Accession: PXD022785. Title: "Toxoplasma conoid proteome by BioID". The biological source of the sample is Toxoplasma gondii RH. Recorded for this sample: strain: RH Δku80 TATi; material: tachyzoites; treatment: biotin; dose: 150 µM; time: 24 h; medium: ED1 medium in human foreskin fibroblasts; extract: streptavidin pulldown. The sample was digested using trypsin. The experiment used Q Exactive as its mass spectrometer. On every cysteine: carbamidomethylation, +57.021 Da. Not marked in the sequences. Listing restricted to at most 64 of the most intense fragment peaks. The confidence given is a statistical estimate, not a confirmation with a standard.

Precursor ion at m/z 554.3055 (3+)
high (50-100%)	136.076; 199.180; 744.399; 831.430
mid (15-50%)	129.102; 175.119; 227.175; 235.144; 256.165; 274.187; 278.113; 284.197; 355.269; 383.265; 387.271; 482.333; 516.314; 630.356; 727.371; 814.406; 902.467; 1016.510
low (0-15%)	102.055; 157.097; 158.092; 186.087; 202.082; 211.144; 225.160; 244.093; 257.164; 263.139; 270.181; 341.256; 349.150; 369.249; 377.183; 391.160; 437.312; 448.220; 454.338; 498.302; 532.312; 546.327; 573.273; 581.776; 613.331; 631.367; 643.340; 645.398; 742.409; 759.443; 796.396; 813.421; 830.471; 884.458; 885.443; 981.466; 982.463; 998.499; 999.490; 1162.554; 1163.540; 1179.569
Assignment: LLGVVYNASNNELVR
Assignment confidence: 0.99
PTMs: none; Formula: C73H121N21O23; Calculated mass: 1659.8944 Da; Mass error: +0.2 ppm; Intensity explained: 94%; Backbone bonds with an ion: 13 of 14; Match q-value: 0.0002; Species: Toxoplasma gondii; Order not fixed by the main ion series: none
What each peak is: immonium E (102.06), internal GV-28 (129.10), immonium Y (136.08), internal GV (157.10), y1-17 (158.09), y1 (175.12), internal NA (186.09), a2 (199.18), internal SN (202.08), b2 (227.18), internal VY-28 (235.14), internal NE (244.09), internal GVV (256.17), y2-17 (257.16), internal VY (263.14), internal LGV (270.18), y2 (274.19), internal YN (278.11), b3 (284.20), internal YNA (349.15), a4 (355.27), internal LGVV (369.25), internal VYN (377.18), b4 (383.27), y3 (387.27), internal VYNA (448.22), a5 (454.34), b5 (482.33), y4-18 (498.30), y4 (516.31), y10-17^2 (581.78), y5-17 (613.33), y5 (630.36), b6 (645.40), y6-17 (727.37), b7-17 (742.41), y6 (744.40), b7 (759.44), y7-18 (813.42), y7-17 (814.41), b8 (830.47), y7 (831.43), y8-18 (884.46), y8-17 (885.44), y8 (902.47), y9-18 (998.50), y9-17 (999.49), y9 (1016.51), y10-17 (1162.55), y10 (1179.57)